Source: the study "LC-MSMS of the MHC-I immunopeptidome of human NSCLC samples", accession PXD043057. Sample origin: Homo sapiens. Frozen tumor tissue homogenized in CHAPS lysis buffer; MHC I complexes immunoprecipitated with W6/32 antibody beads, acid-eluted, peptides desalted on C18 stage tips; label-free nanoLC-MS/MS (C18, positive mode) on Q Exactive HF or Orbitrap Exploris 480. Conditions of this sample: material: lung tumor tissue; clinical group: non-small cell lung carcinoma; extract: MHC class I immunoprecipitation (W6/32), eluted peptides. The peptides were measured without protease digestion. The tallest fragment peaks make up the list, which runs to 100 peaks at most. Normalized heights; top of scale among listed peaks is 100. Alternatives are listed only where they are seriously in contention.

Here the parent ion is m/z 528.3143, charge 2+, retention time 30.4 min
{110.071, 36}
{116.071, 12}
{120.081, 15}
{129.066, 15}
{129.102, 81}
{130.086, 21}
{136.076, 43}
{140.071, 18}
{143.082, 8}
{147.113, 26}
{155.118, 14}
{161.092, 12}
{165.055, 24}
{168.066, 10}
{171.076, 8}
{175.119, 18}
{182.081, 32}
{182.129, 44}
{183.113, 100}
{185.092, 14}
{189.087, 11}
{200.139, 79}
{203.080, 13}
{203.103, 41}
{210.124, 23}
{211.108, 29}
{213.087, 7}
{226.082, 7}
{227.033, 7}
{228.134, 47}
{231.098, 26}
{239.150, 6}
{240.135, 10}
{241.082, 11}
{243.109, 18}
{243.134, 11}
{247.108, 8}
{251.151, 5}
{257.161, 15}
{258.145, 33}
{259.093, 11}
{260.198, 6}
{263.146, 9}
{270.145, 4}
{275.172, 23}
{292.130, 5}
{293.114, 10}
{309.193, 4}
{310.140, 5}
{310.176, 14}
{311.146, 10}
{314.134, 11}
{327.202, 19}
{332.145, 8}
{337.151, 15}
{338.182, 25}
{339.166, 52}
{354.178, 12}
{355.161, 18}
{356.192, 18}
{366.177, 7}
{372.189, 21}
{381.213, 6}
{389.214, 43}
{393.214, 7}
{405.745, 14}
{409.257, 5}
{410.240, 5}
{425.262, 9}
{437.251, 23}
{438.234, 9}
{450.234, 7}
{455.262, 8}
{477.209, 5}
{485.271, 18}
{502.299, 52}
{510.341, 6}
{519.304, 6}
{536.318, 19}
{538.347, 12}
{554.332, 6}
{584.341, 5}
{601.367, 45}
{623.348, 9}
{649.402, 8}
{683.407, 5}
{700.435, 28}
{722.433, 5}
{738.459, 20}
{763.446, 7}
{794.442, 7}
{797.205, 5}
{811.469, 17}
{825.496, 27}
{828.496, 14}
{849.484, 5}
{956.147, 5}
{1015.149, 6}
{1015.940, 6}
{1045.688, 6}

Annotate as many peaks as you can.
y1-H2O = 129.102, a2 = 200.139, y4 = 502.299, b3-NH3 = 339.166, b2 = 228.134, y5 = 601.367, y3 = 389.214, y2-NH3 = 258.145, b2-NH3 = 211.108, y6 = 700.435, y1 = 147.113, b3-H2O = 338.182, y2 = 275.172, b2-H2O = 210.124, b4-H2O = 437.251, y3-NH3 = 372.189, y1-NH3 = 130.086, internal-VQV = 327.202, b5-H2O = 536.318, internal-NQ = 243.109, b3 = 356.192, y4-NH3 = 485.271, y7-NH3 = 811.469, y2-H2O = 257.161, y7 = 828.496, b4-NH3 = 438.234, b4 = 455.262, b6-H2O = 649.402, b7-H2O = 763.446, parent-H2O(2+) = 519.304, b5 = 554.332, y5-NH3 = 584.341, y6-NH3 = 683.407

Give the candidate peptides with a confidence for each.
QVQVVLNQK (confidence 0.99)